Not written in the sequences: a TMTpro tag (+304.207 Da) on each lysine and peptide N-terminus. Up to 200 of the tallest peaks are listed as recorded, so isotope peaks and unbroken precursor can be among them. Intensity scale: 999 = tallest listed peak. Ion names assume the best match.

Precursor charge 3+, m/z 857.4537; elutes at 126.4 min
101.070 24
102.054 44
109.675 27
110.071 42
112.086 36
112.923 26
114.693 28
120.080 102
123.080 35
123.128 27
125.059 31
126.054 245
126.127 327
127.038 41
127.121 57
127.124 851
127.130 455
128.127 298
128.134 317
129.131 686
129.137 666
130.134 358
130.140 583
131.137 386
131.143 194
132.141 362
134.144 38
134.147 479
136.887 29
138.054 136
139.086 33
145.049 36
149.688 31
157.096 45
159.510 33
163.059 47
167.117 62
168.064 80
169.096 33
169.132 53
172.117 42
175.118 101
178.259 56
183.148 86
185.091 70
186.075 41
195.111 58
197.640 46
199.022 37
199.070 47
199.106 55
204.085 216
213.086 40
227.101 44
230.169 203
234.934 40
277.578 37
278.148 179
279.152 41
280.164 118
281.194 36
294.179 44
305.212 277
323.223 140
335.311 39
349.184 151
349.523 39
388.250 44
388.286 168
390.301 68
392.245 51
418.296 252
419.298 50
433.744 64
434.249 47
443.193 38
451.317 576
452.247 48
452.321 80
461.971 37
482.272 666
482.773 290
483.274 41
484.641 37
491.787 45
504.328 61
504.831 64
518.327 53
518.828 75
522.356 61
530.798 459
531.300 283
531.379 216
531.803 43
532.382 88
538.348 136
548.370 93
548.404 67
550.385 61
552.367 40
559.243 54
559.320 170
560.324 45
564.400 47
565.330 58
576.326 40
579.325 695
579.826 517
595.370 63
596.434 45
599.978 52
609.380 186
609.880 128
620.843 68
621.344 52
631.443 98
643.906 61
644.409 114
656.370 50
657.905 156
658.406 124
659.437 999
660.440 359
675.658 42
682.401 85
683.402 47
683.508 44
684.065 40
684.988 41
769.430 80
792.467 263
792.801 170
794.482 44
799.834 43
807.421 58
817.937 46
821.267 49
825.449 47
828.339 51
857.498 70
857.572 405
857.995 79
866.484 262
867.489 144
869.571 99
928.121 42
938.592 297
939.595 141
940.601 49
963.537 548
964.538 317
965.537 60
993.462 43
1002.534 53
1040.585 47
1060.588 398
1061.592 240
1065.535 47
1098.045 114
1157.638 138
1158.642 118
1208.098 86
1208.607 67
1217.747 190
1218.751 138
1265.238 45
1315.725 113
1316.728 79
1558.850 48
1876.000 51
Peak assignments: {"101.070": "imm Q", "126.127": "tag reporter", "127.121": "tag reporter", "127.124": "tag reporter", "127.130": "tag reporter", "128.127": "tag reporter", "128.134": "tag reporter", "129.131": "tag reporter", "129.137": "tag reporter", "130.134": "tag reporter", "130.140": "tag reporter", "131.137": "tag reporter", "131.143": "tag reporter", "132.141": "tag reporter", "134.144": "tag reporter", "134.147": "tag reporter", "157.096": "internal PS-CO", "167.117": "internal PP-CO", "185.091": "internal PS", "195.111": "internal PP", "305.212": "cleaved tag", "390.301": "a1", "418.296": "b1", "419.298": "b1 isotope", "433.744": "y6²⁺", "434.249": "y6²⁺ isotope", "451.317": "y1", "452.321": "y1 isotope", "482.272": "y7²⁺", "482.773": "y7²⁺ isotope", "483.274": "y7²⁺ 2nd isotope", "530.798": "y8²⁺", "531.300": "y8²⁺ isotope", "531.379": "b2", "531.803": "y8²⁺ 2nd isotope", "532.382": "b2 isotope", "538.348": "y2", "579.325": "y9²⁺", "579.826": "y9²⁺ isotope", "595.370": "y3", "620.843": "y10-H3PO4²⁺", "621.344": "y10-H3PO4²⁺ isotope", "631.443": "a3", "659.437": "b3", "660.440": "b3 isotope", "682.401": "y4", "683.402": "y4 isotope", "769.430": "y5", "866.484": "y6", "867.489": "y6 isotope", "869.571": "b5", "938.592": "b6-H3PO4", "939.595": "b6-H3PO4 isotope", "940.601": "b6-H3PO4 2nd isotope", "963.537": "y7", "964.538": "y7 isotope", "965.537": "y7 2nd isotope", "1060.588": "y8", "1061.592": "y8 isotope", "1157.638": "y9", "1158.642": "y9 isotope", "1315.725": "b9-H3PO4", "1316.728": "b9-H3PO4 isotope"}
Assignment: LLQPLS[Phospho]PVT[Phospho]PPPPSSGSK (very high)
Monoisotopic mass: 2569.3455 Da
Explained intensity: 67%
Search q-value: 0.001
Precursor neutral mass: 2569.339 Da
Residues the ladder does not order: P4-L5, S6-T9

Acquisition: The sample: fraction: 5. The enzyme used for digestion was trypsin. Peptide fragmentation: HCD.